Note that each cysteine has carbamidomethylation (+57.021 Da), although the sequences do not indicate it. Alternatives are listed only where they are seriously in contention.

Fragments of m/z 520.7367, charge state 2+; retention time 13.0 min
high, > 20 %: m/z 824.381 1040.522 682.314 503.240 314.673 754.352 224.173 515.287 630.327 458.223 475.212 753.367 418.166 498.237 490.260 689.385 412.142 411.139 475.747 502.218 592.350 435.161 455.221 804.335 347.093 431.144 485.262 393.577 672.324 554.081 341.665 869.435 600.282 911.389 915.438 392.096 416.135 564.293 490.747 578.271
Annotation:
  341.665 y(5) 2+
  502.218 y(4)-NH3
  682.314 y(5)
  753.367 y(6)
  824.381 y(7)
Assignment: ESAAYNTER
Estimated probability: 90%
Other contenders: nothing close
Theoretical neutral mass: 1039.4571 Da | Mass error: +1.7 ppm | Species: Caulobacter vibrioides | Precursor neutral mass: 1039.459 Da | Order not shown by the fragments: E1-S2, Y5-R9

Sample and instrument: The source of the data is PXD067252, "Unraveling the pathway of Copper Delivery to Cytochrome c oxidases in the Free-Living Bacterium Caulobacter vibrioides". Organism(s): Caulobacter vibrioides NA1000. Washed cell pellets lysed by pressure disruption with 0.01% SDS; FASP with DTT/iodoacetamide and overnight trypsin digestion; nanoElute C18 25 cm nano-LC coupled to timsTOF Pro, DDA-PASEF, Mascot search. The enzyme used for digestion was trypsin. The instrument in this experiment was timsTOF Pro.